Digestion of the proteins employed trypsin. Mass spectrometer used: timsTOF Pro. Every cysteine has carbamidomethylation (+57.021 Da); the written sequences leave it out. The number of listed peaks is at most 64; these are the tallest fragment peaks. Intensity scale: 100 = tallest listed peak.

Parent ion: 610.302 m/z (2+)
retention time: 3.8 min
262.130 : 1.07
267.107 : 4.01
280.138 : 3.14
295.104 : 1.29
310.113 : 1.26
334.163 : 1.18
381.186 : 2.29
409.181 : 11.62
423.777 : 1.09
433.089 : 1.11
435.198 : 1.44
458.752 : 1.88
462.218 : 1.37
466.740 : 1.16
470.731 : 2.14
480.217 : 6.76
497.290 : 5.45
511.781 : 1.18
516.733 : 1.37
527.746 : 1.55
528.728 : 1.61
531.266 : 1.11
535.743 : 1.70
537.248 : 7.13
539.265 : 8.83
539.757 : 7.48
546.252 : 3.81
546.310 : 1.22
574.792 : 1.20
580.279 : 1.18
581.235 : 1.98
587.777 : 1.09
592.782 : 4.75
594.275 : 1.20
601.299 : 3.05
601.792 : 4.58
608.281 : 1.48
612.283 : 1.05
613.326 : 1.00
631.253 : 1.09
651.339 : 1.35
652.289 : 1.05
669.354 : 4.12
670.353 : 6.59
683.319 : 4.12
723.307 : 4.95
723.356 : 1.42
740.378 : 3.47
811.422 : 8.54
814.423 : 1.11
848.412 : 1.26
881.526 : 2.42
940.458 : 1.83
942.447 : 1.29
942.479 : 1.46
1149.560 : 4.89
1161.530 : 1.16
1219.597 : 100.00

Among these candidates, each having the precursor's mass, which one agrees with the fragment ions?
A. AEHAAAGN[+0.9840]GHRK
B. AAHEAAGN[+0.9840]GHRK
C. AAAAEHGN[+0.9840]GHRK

The answer is AAHEAAGN[+0.9840]GHRK, option B. b and y ions with a match: 10 for A, 14 for B and 7 for C.

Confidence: confident, 99%
Fragment matches: 262.130 [b3-H2O], 280.138 [b3], 310.113 [internal N[+0.9840]GH], 381.186 [a4], 409.181 [b4], 462.218 [b5-H2O], 470.731 [y9++], 480.217 [b5], 497.290 [y4], 528.728 [b11-NH3++], 537.248 [b11++], 539.265 [y10++], 574.792 [y11++], 601.299 [precursor-H2O++], 601.792 [precursor-NH3++], 608.281 [b7], 669.354 [y6], 723.307 [b8], 723.356 [y7-NH3], 740.378 [y7], 811.422 [y8], 940.458 [y9], 1219.597 [precursor]